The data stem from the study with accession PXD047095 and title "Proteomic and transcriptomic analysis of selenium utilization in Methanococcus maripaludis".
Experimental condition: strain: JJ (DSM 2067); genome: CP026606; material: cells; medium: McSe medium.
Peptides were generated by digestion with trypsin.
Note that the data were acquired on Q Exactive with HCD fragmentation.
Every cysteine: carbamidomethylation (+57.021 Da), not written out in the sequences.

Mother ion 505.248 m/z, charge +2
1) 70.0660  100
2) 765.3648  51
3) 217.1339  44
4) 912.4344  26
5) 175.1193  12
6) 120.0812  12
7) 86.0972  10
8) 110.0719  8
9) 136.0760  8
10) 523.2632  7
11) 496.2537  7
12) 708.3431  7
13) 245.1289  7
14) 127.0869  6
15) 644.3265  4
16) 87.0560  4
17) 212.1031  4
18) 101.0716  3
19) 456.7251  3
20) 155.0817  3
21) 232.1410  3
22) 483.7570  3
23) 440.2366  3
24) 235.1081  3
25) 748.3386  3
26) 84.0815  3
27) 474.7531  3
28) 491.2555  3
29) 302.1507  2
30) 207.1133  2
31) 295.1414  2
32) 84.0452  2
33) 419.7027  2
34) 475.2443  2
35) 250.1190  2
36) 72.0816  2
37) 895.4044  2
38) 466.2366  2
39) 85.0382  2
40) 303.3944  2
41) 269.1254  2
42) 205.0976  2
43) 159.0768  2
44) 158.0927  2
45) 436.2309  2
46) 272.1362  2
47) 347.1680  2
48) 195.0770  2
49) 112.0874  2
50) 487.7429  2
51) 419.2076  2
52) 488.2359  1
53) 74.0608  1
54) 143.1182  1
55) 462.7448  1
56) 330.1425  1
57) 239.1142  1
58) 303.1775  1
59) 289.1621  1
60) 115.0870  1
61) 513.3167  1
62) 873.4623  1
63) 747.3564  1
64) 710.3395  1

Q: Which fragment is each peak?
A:
| m/z | ion |
|---|---|
| 175.1193 | y1 +R |
| 289.1621 | y2 +N |
| 436.2309 | y3 +F |
| 523.2632 | y4 +S |
| 708.3431 | y6 +GQ |
| 765.3648 | y7 +G |
| 912.4344 | y8 +F |
| 456.7251 | y8(2+) |
| 245.1289 | b2 +PF |
| 302.1507 | b3 +G |
| 158.0927 | y1-NH3 |
| 272.1362 | y2-NH3 |
| 419.2076 | y3-NH3 |
| 747.3564 | y7-H2O |
| 748.3386 | y7-NH3 |
| 895.4044 | y8-NH3 |
| 217.1339 | a2 |
| 205.0976 | internal FG |
| 207.1133 | internal SF-CO |
| 235.1081 | internal SF |
| 330.1425 | internal GGQS |
| 70.0660 | immonium P |
| 84.0452 | immonium Q-NH3 |
| 87.0560 | immonium N |
| 101.0716 | immonium Q |
| 112.0874 | immonium R-NH3 |
| 120.0812 | immonium F |

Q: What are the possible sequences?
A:
1. PFGGQSFNR (99%)